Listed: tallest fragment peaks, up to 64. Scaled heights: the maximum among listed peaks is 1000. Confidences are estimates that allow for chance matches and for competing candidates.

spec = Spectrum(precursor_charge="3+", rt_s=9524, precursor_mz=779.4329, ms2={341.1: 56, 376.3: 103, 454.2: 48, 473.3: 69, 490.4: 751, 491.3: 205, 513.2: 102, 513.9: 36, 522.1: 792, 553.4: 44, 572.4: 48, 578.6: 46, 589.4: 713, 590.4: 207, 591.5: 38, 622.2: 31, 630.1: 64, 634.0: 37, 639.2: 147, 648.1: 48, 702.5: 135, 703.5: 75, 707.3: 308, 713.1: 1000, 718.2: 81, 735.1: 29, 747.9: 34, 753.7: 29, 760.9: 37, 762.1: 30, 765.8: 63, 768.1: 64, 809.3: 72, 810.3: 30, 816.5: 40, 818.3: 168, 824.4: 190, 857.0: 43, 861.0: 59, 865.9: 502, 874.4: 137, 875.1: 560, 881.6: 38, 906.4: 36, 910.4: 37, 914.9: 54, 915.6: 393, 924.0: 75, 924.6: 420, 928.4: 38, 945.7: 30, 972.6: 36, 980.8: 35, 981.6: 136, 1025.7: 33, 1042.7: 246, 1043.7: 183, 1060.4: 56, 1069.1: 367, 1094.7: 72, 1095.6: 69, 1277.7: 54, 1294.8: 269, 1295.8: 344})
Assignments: 376.3 is y1, 490.4 is y2, 589.4 is y3, 702.5 is y4, 945.7 is y6, 1042.7 is y7, 522.1 is y7 2+, 713.1 is y18 3+, 1094.7 is b11, 1294.8 is b13, 648.1 is b13 2+, 818.3 is b16 2+, 874.4 is b17 2+, 924.0 is b18 2+, 572.4 is y3-NH3, 1025.7 is y7-NH3, 865.9 is b17-H2O 2+ or b17-NH3 2+, 491.3 is y2 13C, 590.4 is y3 13C, 703.5 is y4 13C, 1043.7 is y7 13C
Best candidate: TVPLAGHVGFDSLPDQLVNK[TMT6plex]
How sure: secure, 99%
Modifications: a TMT 6/10/11-plex tag on K20; Elemental formula: C103[13C]4H171N26[15N]O31; Calculated monoisotopic mass: 2335.2739 Da; Error: +1.3 ppm; Matched intensity: 56%; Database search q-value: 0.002; Source protein: Septin-6 (SEPTIN6, Q14141); Position in protein: 16-35; Neutral mass: 2335.277 Da

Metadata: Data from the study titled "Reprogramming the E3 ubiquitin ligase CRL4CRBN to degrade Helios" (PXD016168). Sample organism: Homo sapiens. Sample details: run type: fraction series; strain: Jurkat; material: cells; health: T-cell acute lymphoblastic leukemia cell line; time: 4 hours; tmt channels: vehicle (DMSO) x3, ALV1 1 µM, ALV2 1 µM; fraction: 13. Proteins were cut into peptides with trypsin. Instrument: Orbitrap Fusion Lumos (fragmentation by CID). The fragment scans are low resolution (about ±0.5 m/z).